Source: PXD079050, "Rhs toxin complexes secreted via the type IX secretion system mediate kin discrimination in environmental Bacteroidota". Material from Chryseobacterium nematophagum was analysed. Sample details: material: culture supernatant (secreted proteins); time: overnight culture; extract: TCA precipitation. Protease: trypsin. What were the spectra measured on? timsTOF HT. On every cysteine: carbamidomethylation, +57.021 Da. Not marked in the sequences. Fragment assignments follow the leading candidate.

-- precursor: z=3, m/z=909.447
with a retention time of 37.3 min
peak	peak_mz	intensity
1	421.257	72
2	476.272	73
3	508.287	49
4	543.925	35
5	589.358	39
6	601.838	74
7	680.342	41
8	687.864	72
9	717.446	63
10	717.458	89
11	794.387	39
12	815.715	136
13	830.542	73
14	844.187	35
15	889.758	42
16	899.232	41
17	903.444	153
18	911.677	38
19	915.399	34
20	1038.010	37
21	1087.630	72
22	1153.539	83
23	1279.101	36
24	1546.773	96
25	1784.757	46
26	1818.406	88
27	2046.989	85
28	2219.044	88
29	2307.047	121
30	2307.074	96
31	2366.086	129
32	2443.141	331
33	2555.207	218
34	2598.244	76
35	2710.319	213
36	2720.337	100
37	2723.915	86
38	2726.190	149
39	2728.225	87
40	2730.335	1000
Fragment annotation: y23 (2443.141); precursor-H2O^3 (903.444); b23 (2366.086); y14 (1546.773); y21 (2219.044); y19 (2046.989); y22^2 (1153.539); y10^2 (601.838); y4 (476.272); y7 (830.542); y12^2 (687.864); b4 (421.257); y9 (1087.630); y6 (717.446); b5 (508.287); b7 (680.342); y5 (589.358); b8 (794.387)
Rank 1: AVIHSGDNLTGDGDGDDEQIKIDLTK 99%
Modifications: none
Molecular formula: C113H184N32O46
Monoisotopic mass: 2725.3042 Da
Backbone bonds with an ion: 14 of 25
Neutral mass: 2725.319 Da
Residues the ladder does not order: A1-I3, G6-D7, L9-D12, G13-D14, G15-D16, E18-Q19, L24-K26